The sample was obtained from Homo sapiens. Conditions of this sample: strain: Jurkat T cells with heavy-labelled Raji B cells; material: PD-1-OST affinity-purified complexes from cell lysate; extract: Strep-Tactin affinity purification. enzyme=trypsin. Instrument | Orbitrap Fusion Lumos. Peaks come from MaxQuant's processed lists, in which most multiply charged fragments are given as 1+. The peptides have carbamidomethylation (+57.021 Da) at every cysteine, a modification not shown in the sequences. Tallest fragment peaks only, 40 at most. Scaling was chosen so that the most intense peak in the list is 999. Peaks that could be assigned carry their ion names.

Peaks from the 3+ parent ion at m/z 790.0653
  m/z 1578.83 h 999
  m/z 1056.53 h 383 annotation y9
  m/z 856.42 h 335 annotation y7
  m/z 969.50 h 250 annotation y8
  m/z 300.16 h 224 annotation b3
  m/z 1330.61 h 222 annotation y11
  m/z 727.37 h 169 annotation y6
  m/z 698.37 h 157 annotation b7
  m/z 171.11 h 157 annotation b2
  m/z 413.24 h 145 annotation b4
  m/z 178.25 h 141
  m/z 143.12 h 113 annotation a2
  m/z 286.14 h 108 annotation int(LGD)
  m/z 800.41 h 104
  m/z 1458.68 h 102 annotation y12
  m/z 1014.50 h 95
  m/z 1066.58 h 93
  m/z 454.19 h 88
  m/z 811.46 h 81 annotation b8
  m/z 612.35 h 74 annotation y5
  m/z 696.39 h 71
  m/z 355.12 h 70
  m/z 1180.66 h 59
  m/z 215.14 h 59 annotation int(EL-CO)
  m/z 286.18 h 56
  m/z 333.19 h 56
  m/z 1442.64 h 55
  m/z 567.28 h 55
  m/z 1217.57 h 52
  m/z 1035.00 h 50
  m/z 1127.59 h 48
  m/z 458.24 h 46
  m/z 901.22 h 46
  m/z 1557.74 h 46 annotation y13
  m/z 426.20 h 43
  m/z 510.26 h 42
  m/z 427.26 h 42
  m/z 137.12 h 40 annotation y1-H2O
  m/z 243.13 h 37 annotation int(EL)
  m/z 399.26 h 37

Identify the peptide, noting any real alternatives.
AVELLGDIVQNCSLEDSQIEK[+8.0142] 99%

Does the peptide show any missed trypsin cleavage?
No, none.